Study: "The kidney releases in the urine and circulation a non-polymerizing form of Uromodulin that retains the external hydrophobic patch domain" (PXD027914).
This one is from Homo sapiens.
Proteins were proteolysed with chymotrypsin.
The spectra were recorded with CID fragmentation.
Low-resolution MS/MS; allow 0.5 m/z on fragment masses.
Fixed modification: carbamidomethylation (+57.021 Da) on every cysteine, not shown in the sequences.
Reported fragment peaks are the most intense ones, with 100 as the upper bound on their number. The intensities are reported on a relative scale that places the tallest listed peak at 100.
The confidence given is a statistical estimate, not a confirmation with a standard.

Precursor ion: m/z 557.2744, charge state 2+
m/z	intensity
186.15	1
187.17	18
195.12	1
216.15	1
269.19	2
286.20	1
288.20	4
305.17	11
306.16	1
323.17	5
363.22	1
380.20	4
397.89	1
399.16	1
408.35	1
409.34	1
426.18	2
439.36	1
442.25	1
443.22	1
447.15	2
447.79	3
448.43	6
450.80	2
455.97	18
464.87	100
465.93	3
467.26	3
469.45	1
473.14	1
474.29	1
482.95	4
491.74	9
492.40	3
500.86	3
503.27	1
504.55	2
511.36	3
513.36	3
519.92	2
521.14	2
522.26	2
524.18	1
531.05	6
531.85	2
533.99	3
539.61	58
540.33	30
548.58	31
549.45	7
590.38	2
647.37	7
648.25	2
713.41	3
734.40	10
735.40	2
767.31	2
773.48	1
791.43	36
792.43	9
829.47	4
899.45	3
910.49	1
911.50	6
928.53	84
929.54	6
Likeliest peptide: GQHGSGSRQSL - firm
PTMs: none
Precursor error: +1.8 ppm
Intensity explained: 62%
Cleavages seen: 5 of 10
Protein's organism: Homo sapiens
Precursor neutral mass: 1112.534 Da
Residues whose order the peaks leave open: G1-Q2, G6-S10
Peak labels:
* 305.17 = b3-H2O
* 323.17 = b3
* 380.20 = b4
* 455.97 = y9-H2O++
* 464.87 = y9++
* 467.26 = b5
* 491.74 = b10++
* 548.58 = precursor-H2O++
* 647.37 = y6
* 648.25 = y6 isotope
* 734.40 = y7
* 735.40 = y7 isotope
* 791.43 = y8
* 792.43 = y8 isotope
* 911.50 = y9-NH3
* 928.53 = y9
* 929.54 = y9 isotope